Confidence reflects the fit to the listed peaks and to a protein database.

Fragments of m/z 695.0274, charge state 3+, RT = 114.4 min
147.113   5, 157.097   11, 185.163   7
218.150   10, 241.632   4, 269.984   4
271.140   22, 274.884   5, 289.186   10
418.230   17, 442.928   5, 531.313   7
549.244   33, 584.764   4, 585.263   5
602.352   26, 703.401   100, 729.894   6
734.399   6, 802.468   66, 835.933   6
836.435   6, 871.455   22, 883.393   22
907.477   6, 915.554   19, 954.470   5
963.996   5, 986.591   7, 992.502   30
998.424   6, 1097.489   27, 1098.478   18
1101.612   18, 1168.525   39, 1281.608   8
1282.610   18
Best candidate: VGNAADVYAVDALVTAIEAAK, carrying a sodium ion in place of a proton (+21.982 Da) at an undetermined site, probability 0.90
Protein match: Citrate (Pro-3S)-lyase (Pden_0799, A1B067) | Protein's organism: Paracoccus denitrificans | Neutral mass: 2082.060 Da
Fragment annotation: 147.11: y1+; 218.15: y2+; 289.19: y3+; 418.23: y4+; 531.31: y5+; 602.35: y6+; 703.40: y7+; 802.47: y8+; 915.55: y9+; 986.59: y10+; 1101.61: y11+; 835.93: y16++; 871.46: y17++; 964.00: y19++; 992.50: y20++; 157.10: b2+; 271.14: b3+; 883.39: b9+; 1097.49: b11+; 1168.53: b12+; 1281.61: b13+; 836.44: y16++ 13C

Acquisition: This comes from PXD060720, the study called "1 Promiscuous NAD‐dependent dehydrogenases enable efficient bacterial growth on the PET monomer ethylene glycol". Sample from Paracoccus denitrificans SD1. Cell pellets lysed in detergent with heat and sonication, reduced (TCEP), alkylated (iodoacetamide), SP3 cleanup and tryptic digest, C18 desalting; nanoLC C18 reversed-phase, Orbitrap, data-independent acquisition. Sample conditions: material: cells. Digestion of the proteins employed trypsin. Instrument = Orbitrap Exploris 480; fragmentation = HCD.